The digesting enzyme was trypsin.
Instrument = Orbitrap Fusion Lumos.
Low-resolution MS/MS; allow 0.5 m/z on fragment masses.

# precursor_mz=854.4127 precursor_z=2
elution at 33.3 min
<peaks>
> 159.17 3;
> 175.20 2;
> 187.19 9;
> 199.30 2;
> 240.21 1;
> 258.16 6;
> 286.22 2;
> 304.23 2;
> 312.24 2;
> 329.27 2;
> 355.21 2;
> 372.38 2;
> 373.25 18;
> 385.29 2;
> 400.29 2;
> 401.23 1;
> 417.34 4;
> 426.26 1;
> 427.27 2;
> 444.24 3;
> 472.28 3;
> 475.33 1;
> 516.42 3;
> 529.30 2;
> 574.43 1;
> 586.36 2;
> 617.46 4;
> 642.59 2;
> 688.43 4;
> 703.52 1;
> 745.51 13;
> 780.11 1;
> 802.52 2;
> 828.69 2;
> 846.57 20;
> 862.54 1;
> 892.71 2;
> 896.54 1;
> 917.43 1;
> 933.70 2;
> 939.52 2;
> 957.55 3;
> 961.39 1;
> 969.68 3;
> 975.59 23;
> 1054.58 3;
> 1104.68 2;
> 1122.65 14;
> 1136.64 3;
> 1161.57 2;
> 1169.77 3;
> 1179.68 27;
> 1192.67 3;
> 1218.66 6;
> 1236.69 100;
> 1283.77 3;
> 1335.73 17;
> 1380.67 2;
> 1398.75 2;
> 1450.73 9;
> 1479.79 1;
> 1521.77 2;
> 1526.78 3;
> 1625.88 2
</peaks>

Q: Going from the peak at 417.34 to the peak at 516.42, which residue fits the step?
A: They sit 99.08 apart, and that matches valine (V) (residue mass 99.07).

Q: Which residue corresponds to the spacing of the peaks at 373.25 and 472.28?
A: The peaks are 99.03 apart, matching valine (V) with residue mass 99.07.

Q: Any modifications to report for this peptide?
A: None.

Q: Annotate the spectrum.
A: a2 = 159.17 | y1 = 175.20 | b2 = 187.19 | b3-H2O = 240.21 | b3 = 258.16 | y2 = 304.23 | b4-H2O = 355.21 | b4 = 373.25 | y3-NH3 = 400.29 | y3 = 417.34 | a5 = 444.24 | b5 = 472.28 | y4 = 516.42 | b6 = 529.30 | b7 = 586.36 | y5 = 617.46 | y6 = 688.43 | y7 = 745.51 | y8 = 846.57 | y9-H2O = 957.55 | y9 = 975.59 | y10-H2O = 1104.68 | y10 = 1122.65 | y11-H2O = 1161.57 | y11 = 1179.68 | b13 = 1192.67 | y12-H2O = 1218.66 | y12 = 1236.69 | y13 = 1335.73 | y14 = 1450.73

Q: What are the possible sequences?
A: DAADVGGFETGATVLER [0.99]

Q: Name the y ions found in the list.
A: y1, y2, y3, y4, y5, y6, y7, y8, y9, y10, y11, y12, y13 and y14.

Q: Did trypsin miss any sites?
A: None.

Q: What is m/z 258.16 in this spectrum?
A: The peak at m/z 258.16 is the ion b3, which here means the first 3 residues (DAA), charge 1+.